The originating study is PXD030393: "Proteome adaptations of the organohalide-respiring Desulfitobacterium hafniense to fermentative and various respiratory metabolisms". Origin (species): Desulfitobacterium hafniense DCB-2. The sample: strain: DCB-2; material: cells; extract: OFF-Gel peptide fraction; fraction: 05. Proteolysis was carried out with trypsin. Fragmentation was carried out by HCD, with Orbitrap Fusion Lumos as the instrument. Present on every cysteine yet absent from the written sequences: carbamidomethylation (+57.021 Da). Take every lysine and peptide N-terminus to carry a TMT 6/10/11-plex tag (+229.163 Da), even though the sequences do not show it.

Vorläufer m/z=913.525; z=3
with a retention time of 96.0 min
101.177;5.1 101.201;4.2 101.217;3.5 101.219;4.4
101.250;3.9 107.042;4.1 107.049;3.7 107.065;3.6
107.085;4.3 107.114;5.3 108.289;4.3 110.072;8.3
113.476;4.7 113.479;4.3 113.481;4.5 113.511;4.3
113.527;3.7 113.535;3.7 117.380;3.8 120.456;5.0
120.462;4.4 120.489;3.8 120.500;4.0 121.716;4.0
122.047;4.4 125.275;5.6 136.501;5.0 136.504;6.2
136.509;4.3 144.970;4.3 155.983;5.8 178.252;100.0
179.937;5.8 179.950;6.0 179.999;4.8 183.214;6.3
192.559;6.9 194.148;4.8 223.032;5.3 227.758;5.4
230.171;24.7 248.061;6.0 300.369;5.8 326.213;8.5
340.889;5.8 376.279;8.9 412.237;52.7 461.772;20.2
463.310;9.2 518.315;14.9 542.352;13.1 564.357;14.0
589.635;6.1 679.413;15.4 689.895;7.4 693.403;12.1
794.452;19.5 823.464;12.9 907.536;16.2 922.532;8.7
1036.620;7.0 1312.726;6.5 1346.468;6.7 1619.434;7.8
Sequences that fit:
1) LQAH[Oxidation]QVLLENANAALLTETSK: 0.25
Measured neutral mass: 2737.553 Da
Peak identities: 412.237 b5^2+ | 230.171 whole tag | 461.772 b6^2+ | 794.452 y5 | 907.536 y6 | 518.315 b7^2+ | 564.357 y3 | 542.352 b3 | 823.464 b5 | 693.403 y4 | 463.310 y2 | 376.279 y1 | 922.532 b6 | 110.072 imm(H)